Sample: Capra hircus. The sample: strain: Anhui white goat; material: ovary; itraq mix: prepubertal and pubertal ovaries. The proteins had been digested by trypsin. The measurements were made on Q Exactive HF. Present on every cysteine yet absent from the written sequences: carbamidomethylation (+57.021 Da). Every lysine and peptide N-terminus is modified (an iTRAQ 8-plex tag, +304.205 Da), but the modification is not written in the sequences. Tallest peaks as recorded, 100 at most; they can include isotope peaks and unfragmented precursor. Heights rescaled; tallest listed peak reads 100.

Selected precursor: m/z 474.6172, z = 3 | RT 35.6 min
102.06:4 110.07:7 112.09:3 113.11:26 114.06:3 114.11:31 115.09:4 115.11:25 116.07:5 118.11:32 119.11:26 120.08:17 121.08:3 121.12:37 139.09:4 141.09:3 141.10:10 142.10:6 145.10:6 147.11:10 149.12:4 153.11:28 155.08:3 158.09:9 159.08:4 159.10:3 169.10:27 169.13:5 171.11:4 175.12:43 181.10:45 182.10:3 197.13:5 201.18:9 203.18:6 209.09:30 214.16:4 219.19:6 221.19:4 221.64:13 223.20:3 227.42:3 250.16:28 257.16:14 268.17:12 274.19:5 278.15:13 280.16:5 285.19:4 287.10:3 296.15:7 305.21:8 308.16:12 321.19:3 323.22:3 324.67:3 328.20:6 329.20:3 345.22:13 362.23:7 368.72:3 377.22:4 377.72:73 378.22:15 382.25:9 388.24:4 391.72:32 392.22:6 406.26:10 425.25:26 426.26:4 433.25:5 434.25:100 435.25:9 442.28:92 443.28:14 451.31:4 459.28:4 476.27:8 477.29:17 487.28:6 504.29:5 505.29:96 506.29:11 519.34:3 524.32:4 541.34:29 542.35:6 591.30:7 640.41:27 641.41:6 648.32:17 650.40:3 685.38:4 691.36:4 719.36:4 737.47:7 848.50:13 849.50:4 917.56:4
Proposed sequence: EAPT[Dehydrated]PVVPAVR, probability 0.90
PTMs: dehydration on T4; Molecular formula: C58[13C]7H108N17[15N]O17; Calculated mass: 1420.8345 Da; Precursor mass error: -3.3 ppm; Matched intensity: 65%; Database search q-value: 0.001; Order not shown by the fragments: P3-T4
Explained peaks:
ion	m/z
E immonium	102.06
R-NH3 immonium	112.09
reporter	113.11
reporter	114.11
reporter	115.11
reporter	118.11
reporter	119.11
reporter	121.12
y(1)-NH3	158.09
int. AP	169.10
int. PV-CO	169.13
int. AV	171.11
y(1)	175.12
int. PT[Dehydrated]	181.10
int. PT[Dehydrated] 13C	182.10
int. PV	197.13
y(4)^2	221.64
y(2)-NH3	257.16
int. VPA	268.17
y(2)	274.19
int. PT[Dehydrated]P	278.15
int. T[Dehydrated]PV	280.16
y(3)-NH3	328.20
y(3)	345.22
int. PT[Dehydrated]PV	377.22
a(1)	406.26
y(4)-NH3	425.25
y(4)-NH3 13C	426.26
b(1)	434.25
b(1) 13C	435.25
y(4)	442.28
y(4) 13C	443.28
y(9)^2	459.28
a(2)	477.29
b(2)-H2O	487.28
b(2)	505.29
b(2) 13C	506.29
y(5)-NH3	524.32
y(5)	541.34
y(5) 13C	542.35
y(6)	640.41
y(6) 13C	641.41
b(4)	685.38
y(7)	737.47
y(9)	917.56